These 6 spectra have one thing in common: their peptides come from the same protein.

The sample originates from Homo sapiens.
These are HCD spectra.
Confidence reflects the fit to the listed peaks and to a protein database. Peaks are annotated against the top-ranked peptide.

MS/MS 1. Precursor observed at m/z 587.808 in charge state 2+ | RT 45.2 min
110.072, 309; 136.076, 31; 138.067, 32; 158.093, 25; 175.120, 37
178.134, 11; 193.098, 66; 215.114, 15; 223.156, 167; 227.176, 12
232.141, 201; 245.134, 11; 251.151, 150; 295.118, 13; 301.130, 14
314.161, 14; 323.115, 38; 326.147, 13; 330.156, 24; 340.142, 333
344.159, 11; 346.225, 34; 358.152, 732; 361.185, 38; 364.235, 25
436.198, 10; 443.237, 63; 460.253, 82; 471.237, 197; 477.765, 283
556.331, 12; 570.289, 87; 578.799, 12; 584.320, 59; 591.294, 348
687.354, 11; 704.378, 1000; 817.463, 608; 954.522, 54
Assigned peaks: 175.120 = y1 +R | 232.141 = y2 +G | 361.185 = y3 +E | 460.253 = y4 +V | 591.294 = y5 +M | 704.378 = y6 +I | 817.463 = y7 +I | 954.522 = y8 +H | 477.765 = y8(2+) | 358.152 = b3 +GYH | 471.237 = b4 +I | 584.320 = b5 +I | 158.093 = y1-17 | 215.114 = y2-17 | 344.159 = y3-17 | 687.354 = y6-17 | 340.142 = b3-18 | 193.098 = a2 | 330.156 = a3 | 578.799 = prec-18(2+) | 223.156 = int(HI-28) | 227.176 = int(II) | 245.134 = int(IM) | 251.151 = int(HI) | 301.130 = int(YH) | 364.235 = int(HII) | 110.072 = immonium H | 136.076 = immonium Y
Peptide call: GYHIIMVEGR
Assignment confidence: confident, 99%
Alternatives: nothing close

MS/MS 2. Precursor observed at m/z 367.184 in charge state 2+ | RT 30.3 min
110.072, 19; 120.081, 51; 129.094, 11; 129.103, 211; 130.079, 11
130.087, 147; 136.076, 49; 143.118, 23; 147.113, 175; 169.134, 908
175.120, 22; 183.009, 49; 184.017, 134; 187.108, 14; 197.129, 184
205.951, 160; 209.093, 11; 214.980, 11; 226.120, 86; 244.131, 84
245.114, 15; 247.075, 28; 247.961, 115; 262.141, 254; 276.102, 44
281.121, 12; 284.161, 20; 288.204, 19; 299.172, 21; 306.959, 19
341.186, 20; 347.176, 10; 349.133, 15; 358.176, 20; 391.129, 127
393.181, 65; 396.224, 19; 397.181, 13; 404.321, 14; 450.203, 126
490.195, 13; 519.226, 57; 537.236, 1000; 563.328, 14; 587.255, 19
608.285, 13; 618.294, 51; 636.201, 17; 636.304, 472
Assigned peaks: 147.113 = y1 +K | 262.141 = y2 +D | 393.181 = y3 +M | 450.203 = y4 +G | 537.236 = y5 +S | 636.304 = y6 +V | 197.129 = b2 +PV | 284.161 = b3 +S | 341.186 = b4 +G | 587.255 = b6 +MD | 129.103 = y1-18 | 130.087 = y1-17 | 244.131 = y2-18 | 245.114 = y2-17 | 519.226 = y5-18 | 618.294 = y6-18 | 169.134 = a2 | 358.176 = prec-18(2+) | 187.108 = int(VS) | 247.075 = int(MD) | 276.102 = int(SGM) | 391.129 = int(SGMD)
Peptide call: PVSGMDK
Assignment confidence: confident, 99%
Alternatives: nothing close

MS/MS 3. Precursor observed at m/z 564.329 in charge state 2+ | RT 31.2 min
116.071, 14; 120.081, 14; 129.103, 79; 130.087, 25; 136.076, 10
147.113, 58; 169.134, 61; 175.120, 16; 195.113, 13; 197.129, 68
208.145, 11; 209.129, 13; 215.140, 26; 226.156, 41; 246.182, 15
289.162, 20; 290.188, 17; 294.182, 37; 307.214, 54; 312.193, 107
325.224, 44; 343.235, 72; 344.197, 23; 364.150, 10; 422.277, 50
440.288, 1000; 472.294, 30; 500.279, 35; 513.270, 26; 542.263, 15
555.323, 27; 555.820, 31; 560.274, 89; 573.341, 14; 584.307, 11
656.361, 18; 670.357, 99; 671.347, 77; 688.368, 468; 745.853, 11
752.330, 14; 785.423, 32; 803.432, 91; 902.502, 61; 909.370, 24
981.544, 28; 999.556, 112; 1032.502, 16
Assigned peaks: 147.113 = y1 +K | 246.182 = y2 +V | 343.235 = y3 +P | 440.288 = y4 +P | 656.361 = y6 +TD | 803.432 = y7 +F | 902.502 = y8 +V | 999.556 = y9 +P | 500.279 = y9(2+) | 226.156 = b2 +KP | 325.224 = b3 +V | 472.294 = b4 +F | 573.341 = b5 +T | 688.368 = b6 +D | 785.423 = b7 +P | 981.544 = b9 +PV | 129.103 = y1-18 | 130.087 = y1-17 | 422.277 = y4-18 | 208.145 = b2-18 | 209.129 = b2-17 | 307.214 = b3-18 | 670.357 = b6-18 | 671.347 = b6-17 | 555.820 = prec-17(2+) | 169.134 = int(PV-28) | 195.113 = int(PP) | 197.129 = int(PV) | 294.182 = int(PPV) | 344.197 = int(PVF) | 364.150 = int(FTD) | 560.274 = int(PVFTD) | 120.081 = immonium F
Peptide call: KPVFTDPPVK
Assignment confidence: confident, 99%
Alternatives: nothing close

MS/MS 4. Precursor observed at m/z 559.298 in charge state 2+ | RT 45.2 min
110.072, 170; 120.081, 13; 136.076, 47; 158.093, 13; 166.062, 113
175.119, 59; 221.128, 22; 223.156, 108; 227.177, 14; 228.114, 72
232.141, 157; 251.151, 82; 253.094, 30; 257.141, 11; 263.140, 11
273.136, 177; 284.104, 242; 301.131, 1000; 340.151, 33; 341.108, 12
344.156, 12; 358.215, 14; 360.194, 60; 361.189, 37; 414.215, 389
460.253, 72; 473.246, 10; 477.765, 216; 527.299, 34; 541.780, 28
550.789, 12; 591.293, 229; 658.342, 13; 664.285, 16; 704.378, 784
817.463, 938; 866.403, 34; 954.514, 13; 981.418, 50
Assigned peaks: 175.119 = y1 +R | 232.141 = y2 +G | 460.253 = y4 +VE | 591.293 = y5 +M | 704.378 = y6 +I | 817.463 = y7 +I | 954.514 = y8 +H | 477.765 = y8(2+) | 301.131 = b2 +YH | 414.215 = b3 +I | 527.299 = b4 +I | 658.342 = b5 +M | 158.093 = y1-17 | 344.156 = y3-17 | 273.136 = a2 | 550.789 = prec-17(2+) | 223.156 = int(HI-28) | 227.177 = int(II) | 251.151 = int(HI) | 358.215 = int(IIM) | 473.246 = int(IMVE) | 110.072 = immonium H | 136.076 = immonium Y
Peptide call: YHIIMVEGR
Assignment confidence: confident, 99%
Alternatives: nothing close

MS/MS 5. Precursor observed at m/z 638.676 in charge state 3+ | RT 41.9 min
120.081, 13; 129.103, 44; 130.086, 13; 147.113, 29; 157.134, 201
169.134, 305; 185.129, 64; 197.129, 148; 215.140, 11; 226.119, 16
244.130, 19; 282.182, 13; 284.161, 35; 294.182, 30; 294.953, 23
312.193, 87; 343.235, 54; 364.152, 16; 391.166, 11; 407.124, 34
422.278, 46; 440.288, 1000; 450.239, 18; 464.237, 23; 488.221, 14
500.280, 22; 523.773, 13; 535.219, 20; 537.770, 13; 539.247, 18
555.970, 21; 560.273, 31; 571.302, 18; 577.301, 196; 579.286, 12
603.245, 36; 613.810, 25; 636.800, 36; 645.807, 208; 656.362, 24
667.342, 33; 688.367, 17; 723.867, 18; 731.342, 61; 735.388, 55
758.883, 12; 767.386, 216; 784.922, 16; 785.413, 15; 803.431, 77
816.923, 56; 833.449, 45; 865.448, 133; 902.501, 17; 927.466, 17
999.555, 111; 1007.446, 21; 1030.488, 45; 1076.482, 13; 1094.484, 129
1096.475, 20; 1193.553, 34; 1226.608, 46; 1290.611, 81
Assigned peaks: 147.113 = y1 +K | 343.235 = y3 +PV | 440.288 = y4 +P | 656.362 = y6 +TD | 803.431 = y7 +F | 902.501 = y8 +V | 999.555 = y9 +P | 500.280 = y9(2+) | 723.867 = y13(2+) | 767.386 = y14(2+) +S | 816.923 = y15(2+) +V | 865.448 = y16(2+) +P | 577.301 = y16(3+) | 185.129 = b2 +AL | 282.182 = b3 +P | 129.103 = y1-18 | 130.086 = y1-17 | 422.278 = y4-18 | 735.388 = y14-64(2+) | 784.922 = y15-64(2+) | 833.449 = y16-64(2+) | 157.134 = a2 | 169.134 = int(PV-28) | 197.129 = int(PV) | 244.130 = int(DK) | 284.161 = int(PVS) | 294.182 = int(PPV) | 364.152 = int(FTD) | 391.166 = int(M[+15.9949]DK) | 407.124 = int(SGM[+15.9949]D) | 488.221 = int(M[+15.9949]DKP) | 560.273 = int(PVFTD) | 603.245 = int(PVSGM[+15.9949]D) | 120.081 = immonium F
Peptide call: ALPVSGM[+15.9949]DKPVFTDPPVK
Assignment confidence: confident, 99%
Alternatives: nothing close

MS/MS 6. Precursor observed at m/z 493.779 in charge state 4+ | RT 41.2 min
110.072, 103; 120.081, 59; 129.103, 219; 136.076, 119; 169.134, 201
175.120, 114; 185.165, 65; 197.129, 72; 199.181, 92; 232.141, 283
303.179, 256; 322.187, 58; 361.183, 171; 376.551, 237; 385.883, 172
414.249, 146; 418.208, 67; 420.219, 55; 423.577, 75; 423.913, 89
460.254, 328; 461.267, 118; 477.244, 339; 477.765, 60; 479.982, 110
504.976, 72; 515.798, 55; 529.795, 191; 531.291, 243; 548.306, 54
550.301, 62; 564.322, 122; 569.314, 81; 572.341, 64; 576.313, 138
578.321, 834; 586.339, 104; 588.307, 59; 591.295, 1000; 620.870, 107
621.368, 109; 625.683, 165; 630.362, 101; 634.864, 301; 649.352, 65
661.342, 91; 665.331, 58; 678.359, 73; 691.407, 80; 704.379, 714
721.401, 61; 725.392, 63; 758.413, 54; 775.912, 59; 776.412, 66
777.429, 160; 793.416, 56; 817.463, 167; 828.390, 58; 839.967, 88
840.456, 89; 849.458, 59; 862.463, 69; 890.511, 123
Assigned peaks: 175.120 = y1 +R | 232.141 = y2 +G | 361.183 = y3 +E | 460.254 = y4 +V | 591.295 = y5 +M | 704.379 = y6 +I | 817.463 = y7 +I | 477.765 = y8(2+) +H | 661.342 = y11(2+) +FGY | 725.392 = y12(2+) +K | 775.912 = y13(2+) +T | 839.967 = y14(2+) +K | 625.683 = y16(3+) +PV | 578.321 = b10(2+) | 385.883 = b10(3+) | 634.864 = b11(2+) +I | 423.577 = b11(3+) | 691.407 = b12(2+) +I | 569.314 = b10-18(2+) | 862.463 = b15-17(2+) | 169.134 = int(PV-28) | 197.129 = int(PV) | 110.072 = immonium H | 120.081 = immonium F | 136.076 = immonium Y | 423.913 = b11(3+) isotope | 776.412 = y13(2+) isotope
Peptide call: PPVKTKFGYHIIMVEGR
Assignment confidence: confident, 99%
Alternatives: nothing close

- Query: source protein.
  Peptidyl-prolyl cis-trans isomerase NIMA-interacting 4 (PIN4, Q9Y237).

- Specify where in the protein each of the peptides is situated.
  ALPVSGMDKPVFTDPPVK (100-117), PVSGMDK (102-108), KPVFTDPPVK (108-117), PPVKTKFGYHIIMVEGR (114-130), GYHIIMVEGR (121-130), YHIIMVEGR (122-130).

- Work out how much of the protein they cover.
  24%, that is 31 of 131 residues.